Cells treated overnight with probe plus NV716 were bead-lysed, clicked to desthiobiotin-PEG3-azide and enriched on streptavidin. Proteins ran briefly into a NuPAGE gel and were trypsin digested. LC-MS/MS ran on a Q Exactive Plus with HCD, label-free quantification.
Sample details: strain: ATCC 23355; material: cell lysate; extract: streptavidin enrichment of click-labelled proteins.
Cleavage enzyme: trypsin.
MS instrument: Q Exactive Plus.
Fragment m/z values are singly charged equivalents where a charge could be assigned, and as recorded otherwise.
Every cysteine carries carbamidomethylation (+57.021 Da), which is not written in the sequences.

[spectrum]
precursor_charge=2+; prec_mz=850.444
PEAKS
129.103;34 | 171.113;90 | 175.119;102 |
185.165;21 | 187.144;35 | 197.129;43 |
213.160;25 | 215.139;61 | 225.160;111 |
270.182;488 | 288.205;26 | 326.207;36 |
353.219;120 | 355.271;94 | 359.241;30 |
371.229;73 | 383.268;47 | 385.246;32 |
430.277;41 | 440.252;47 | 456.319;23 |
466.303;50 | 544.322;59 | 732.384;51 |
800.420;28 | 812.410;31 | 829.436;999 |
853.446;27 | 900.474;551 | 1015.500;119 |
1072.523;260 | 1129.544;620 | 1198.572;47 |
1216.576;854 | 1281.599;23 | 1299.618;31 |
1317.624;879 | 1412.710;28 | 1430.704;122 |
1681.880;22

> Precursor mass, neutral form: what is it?
From (m/z − 1.00728) × 2 we get 1698.873 Da.

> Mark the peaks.
y8 829.436 | y14 1317.624 | y13 1216.576 | y12 1129.544 | y9 900.474 | b3 270.182 | y11 1072.523 | y15 1430.704 | y10 1015.500 | y1 175.119 | a4 355.271 | b2 171.113 | int GVLT 371.229 | int LT 215.139 | y5 544.322 | y7 732.384 | b5-H2O 466.303 | y13-H2O 1198.572 | b4 383.268 | int LT-H2O 197.129 | y4 430.277 | int LT-CO 187.144 | y8-NH3 812.410 | y14-H2O 1299.618 | y3 359.241 | b9 800.420 | b10-H2O 853.446 | y2 288.205 | int VL 213.160 | int VL-CO 185.165

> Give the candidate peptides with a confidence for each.
  IGVLTSGGDAPGMNAAIR (prob. 0.99)

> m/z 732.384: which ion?
You are looking at y7 at m/z 732.384, which corresponds to the last 7 residues (GMNAAIR), charge 1+.